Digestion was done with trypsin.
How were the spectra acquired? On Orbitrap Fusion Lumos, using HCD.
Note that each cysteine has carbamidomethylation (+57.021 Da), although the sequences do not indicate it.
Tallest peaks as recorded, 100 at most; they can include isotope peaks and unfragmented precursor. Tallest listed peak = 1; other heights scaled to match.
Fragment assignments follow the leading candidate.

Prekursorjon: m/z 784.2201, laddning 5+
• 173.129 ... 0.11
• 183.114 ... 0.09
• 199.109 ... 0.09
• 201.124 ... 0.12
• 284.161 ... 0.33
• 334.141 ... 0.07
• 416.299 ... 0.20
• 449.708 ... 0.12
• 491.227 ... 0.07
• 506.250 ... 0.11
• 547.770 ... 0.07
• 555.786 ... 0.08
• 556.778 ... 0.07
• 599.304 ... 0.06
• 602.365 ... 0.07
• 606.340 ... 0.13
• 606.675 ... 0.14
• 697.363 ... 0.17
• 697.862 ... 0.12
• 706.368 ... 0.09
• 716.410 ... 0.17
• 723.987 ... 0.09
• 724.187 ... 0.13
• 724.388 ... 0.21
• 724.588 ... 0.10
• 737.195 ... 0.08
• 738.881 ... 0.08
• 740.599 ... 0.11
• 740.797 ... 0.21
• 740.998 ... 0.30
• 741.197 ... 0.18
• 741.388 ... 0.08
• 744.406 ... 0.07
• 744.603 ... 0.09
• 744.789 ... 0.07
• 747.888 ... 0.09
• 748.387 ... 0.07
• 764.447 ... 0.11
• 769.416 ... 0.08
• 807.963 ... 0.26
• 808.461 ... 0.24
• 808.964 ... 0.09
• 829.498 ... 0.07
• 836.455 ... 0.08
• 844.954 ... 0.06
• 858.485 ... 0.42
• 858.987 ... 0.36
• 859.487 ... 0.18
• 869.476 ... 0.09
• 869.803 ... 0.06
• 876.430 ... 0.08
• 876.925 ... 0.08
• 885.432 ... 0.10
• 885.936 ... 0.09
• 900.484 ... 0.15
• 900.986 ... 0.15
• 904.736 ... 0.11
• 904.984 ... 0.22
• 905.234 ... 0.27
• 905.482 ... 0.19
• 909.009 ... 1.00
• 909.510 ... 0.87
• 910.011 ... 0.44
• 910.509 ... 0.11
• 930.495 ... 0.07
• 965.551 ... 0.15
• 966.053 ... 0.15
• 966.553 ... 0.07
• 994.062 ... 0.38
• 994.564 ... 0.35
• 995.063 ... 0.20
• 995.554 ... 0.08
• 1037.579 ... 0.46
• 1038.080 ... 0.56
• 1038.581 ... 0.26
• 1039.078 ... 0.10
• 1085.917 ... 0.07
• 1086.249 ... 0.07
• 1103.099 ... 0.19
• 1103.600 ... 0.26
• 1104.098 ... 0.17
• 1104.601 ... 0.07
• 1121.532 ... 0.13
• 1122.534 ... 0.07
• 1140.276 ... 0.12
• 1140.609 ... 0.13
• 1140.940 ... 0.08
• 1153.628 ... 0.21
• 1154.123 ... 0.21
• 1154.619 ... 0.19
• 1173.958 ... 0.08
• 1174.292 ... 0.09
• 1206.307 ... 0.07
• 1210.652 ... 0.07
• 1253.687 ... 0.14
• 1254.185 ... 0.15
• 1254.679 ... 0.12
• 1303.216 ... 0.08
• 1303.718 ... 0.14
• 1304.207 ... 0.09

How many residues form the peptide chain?
36 residues in total.

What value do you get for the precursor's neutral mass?
(m/z − 1.00728) × 5 = 3916.064 Da.

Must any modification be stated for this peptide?
No modification to report.

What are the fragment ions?
416.299 y3 +LRK, 602.365 y5 +AD, 716.410 y6 +N, 829.498 y7 +L, 764.447 y13++, 807.963 y14++ +S, 858.485 y15++ +T, 909.009 y16++ +T, 606.340 y16+++, 965.551 y17++ +I, 994.062 y18++ +G, 1037.579 y19++ +S, 1103.099 y20++ +M, 1153.628 y21++ +T, 769.416 y21+++, 1253.687 y23++ +SL, 1303.216 y24++ +V, 723.987 y33^5, 201.124 b2 +LS, 706.368 b13++, 900.484 y16-NH3++, 183.114 b2-H2O, 284.161 b3-H2O, 697.363 b13-H2O++, 173.129 a2, 199.109 internal-TP, 606.675 y16+++ iso1, 697.862 b13-H2O++ iso1, 724.187 y33^5 iso1, 724.388 y33^5 iso2, 724.588 y33^5 iso3, 808.461 y14++ iso1, 808.964 y14++ iso2, 858.987 y15++ iso1, 859.487 y15++ iso2, 900.986 y16-NH3++ iso1, 909.510 y16++ iso1, 910.011 y16++ iso2, 910.509 y16++ iso3, 966.053 y17++ iso1, 966.553 y17++ iso2, 994.564 y18++ iso1, 995.063 y18++ iso2, 1038.080 y19++ iso1, 1038.581 y19++ iso2, 1039.078 y19++ iso3, 1103.600 y20++ iso1, 1104.098 y20++ iso2, 1104.601 y20++ iso3, 1154.123 y21++ iso1, 1154.619 y21++ iso2, 1254.185 y23++ iso1, 1254.679 y23++ iso2, 1303.718 y24++ iso1

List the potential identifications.
LSTPTYGDLNHLVSLTMSGITTSLRFPGQLNADLRK (near certain, 99%)